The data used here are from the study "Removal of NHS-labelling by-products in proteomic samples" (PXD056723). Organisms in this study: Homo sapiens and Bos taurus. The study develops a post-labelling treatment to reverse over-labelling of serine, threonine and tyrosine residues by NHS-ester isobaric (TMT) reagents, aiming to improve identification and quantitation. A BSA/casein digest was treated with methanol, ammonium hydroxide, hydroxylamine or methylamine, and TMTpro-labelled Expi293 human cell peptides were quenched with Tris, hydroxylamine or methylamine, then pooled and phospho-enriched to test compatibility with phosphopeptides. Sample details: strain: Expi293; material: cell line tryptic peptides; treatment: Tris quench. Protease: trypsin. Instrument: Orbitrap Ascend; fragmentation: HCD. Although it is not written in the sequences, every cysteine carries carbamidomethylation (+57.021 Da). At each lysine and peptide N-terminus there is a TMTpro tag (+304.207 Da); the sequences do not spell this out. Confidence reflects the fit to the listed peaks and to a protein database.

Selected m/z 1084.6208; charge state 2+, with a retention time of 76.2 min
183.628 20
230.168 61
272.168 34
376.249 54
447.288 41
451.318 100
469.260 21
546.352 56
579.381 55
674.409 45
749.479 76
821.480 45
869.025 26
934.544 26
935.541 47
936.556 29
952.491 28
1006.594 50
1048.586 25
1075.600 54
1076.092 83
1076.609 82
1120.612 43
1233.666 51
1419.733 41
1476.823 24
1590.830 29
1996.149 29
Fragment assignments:
mz,ion
376.249,b1
447.288,b2
451.318,y1
546.352,b3
579.381,y2
674.409,b4
749.479,y4
821.480,b5
1006.594,y6
Rank 1: AAVQFLNNAWGIQK
Confidence: 0.99
Mods: only the fixed ones
Calculated mass: 2167.2399 Da
Mass error: -5.9 ppm
Bond coverage: 9 of 13
Residues whose order the peaks leave open: L6-N8, A9-W10, G11-I12